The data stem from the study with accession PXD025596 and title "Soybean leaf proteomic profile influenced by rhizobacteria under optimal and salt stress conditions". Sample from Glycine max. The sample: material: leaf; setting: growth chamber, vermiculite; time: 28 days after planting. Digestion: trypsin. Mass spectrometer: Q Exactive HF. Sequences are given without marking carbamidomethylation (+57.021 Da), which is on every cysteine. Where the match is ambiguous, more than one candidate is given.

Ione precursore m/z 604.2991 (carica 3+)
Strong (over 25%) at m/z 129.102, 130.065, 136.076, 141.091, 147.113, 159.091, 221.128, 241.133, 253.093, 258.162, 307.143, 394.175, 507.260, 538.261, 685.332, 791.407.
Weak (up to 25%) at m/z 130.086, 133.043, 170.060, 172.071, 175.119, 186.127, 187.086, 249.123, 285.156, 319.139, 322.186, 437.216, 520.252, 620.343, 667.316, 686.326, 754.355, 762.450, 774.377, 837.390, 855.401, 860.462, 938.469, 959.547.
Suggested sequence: ALHDTFSTFGNILSCK
Estimated confidence: 99%
Modifications: only the fixed ones; Molecular formula: C80H123N21O25S; Calculated mass: 1809.8720 Da; Mass error: +1.9 ppm; Bond coverage: 11 of 15; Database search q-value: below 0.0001; Observed mass: 1809.875 Da; Order not fixed by the main ion series: A1-H3, S7-T8, G10-N11
Fragment annotation: 129.102 y1-H2O; 130.086 y1-NH3; 133.043 imm. C(cam); 147.113 y1; 172.071 int(GN); 221.128 int(TF-CO); 249.123 int(TF); 253.093 int(HD); 285.156 int(GNI); 307.143 y2; 319.139 int(FGN); 322.186 b3; 394.175 y3; 437.216 b4; 507.260 y4; 520.252 b5-H2O; 538.261 b5; 620.343 y5; 667.316 b6-H2O; 685.332 b6; 754.355 b7-H2O; 774.377 y7-NH3; 791.407 y7; 855.401 b8-H2O; 938.469 y8